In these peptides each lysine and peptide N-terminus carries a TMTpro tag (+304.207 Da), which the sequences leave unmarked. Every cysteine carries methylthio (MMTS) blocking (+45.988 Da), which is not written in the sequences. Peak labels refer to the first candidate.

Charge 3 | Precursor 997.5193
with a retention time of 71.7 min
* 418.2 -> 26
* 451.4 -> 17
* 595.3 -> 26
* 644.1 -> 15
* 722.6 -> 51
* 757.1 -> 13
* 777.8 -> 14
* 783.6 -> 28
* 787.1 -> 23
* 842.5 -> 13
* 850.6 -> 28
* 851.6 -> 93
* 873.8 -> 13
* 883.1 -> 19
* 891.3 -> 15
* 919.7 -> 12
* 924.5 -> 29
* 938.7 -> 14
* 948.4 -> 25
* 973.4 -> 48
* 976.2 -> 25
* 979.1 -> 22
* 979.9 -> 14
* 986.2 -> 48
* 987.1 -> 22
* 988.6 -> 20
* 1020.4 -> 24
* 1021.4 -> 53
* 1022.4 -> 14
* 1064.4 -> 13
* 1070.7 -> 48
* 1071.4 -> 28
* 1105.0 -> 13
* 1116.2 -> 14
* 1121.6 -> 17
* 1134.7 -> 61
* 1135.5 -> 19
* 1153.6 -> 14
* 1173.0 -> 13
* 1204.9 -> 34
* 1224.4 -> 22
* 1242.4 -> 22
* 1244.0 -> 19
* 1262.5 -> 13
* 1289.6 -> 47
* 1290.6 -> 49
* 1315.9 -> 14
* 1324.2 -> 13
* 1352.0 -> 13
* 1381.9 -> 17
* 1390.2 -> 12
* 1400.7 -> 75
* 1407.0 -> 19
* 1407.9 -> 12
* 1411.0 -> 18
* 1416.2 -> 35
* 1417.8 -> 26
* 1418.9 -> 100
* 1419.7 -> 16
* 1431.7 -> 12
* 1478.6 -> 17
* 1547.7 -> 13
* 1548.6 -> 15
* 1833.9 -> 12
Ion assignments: 722.6 -> b7++, 783.6 -> b4+, 787.1 -> b8++, 850.6 -> y7+, 851.6 -> b9++, 891.3 -> b10-H2O++, 919.7 -> b11-H2O++, 986.2 -> b12++, 1020.4 -> y9+, 1071.4 -> b14++, 1105.0 -> y17++, 1204.9 -> y19++, 1262.5 -> y20++, 1289.6 -> y12+, 1315.9 -> b18-H2O++, 1418.9 -> y13+, 1419.7 -> y13+ 13C, 1547.7 -> y14+, 1548.6 -> y14+ 13C
Top hit: YDTVLKDEEPGDGLYGWTAPR, probability 0.99
Mods: only the fixed ones
Elemental formula: C123[13C]14H206N28[15N]4O42
Monoisotopic mass: 2989.5318 Da
Intensity explained: 37%
Bonds covered: 8 of 20
Protein: G patch domain-containing protein 1 (GPATCH1, Q9BRR8)
Residues: 307-327
Residues the ladder does not order: T3-V4, L5-D7, P10-D12, G13-L14, Y15-R21

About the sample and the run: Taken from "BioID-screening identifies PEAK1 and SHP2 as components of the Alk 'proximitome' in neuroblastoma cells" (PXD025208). The sample derives from Homo sapiens. Sample conditions: strain: neuroblastoma cell line expressing inducible ALK-BirA*; material: cells; extract: streptavidin pull-down of biotinylated proteins. Peptides were generated by digestion with trypsin. The spectra come from Orbitrap Fusion Lumos, and fragmentation was by CID. MS2 resolution: low (0.5 m/z tolerance).